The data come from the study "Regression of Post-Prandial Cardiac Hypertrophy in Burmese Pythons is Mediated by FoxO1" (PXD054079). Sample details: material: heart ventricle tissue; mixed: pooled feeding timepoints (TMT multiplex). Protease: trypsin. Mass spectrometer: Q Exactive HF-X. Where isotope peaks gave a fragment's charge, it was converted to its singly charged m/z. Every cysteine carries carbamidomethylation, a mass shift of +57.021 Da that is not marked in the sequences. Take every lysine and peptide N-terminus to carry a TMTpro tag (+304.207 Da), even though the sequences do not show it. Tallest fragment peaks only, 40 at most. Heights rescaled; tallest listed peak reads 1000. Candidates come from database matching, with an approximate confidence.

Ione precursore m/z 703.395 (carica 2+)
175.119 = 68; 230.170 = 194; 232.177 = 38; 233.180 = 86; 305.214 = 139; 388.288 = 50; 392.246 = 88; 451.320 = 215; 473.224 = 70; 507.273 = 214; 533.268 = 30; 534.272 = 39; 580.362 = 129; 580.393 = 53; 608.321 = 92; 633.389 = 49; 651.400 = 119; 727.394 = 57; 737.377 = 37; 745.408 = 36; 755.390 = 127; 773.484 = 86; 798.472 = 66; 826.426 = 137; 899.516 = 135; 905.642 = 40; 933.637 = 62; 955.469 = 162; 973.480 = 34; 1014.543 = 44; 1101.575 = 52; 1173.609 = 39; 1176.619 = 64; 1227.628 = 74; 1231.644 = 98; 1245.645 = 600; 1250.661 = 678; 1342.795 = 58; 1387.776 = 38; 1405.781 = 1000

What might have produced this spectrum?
{"SDTFAEK": 0.99}

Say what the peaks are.
prec 1405.781
y1 451.320
b2 507.273
b6 955.469
whole tag 305.214
b5 826.426
y5 899.516
y2 580.362
b4 755.390
y3 651.400
b3 608.321
b1 392.246
y4 798.472
a4 727.394
y3-H2O 633.389
y6 1014.543
b4-H2O 737.377

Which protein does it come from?
Lysocardiolipin acyltransferase 1 (LCLAT1, A0A9F2QYW6), residues 177 to 183.

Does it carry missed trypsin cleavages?
Missed cleavages: none.

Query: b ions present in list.
b1, b2, b3, b4, b5 and b6.